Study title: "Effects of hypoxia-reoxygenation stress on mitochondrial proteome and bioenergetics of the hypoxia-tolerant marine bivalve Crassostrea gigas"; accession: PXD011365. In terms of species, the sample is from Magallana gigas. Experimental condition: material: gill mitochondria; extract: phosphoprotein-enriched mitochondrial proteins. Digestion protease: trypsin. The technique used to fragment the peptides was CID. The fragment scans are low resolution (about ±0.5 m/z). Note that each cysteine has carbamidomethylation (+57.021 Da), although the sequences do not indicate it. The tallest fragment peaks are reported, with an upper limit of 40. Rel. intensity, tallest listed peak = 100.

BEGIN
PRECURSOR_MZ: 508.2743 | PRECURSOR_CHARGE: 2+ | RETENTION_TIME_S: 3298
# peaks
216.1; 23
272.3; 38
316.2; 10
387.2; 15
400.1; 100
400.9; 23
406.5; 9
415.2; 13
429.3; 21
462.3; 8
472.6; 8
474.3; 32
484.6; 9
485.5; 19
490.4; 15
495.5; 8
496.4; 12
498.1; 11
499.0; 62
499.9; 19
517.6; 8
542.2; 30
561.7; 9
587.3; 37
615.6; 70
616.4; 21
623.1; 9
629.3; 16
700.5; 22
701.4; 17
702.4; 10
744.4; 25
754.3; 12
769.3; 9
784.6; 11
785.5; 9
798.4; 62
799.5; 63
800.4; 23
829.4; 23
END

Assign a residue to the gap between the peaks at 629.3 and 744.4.
The step is 115.1; aspartate (D) has residue mass 115.0 and matches it.

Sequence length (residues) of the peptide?
9 residues long.

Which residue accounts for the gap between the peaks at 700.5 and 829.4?
Delta = 128.9; match: glutamate (E) (residue mass 129.0).

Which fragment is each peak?
y2 +PR	272.3
y3 +D	387.2
y4 +S	474.3
y5 +I	587.3
y6 +I	700.5
y7 +E	829.4
y7++	415.2
b3 +SVE	316.2
b4 +I	429.3
b5 +I	542.2
b6 +S	629.3
b7 +D	744.4
precursor-H2O++	499.0

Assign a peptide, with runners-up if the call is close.
SVEIISDPR
Chance of being right: 0.99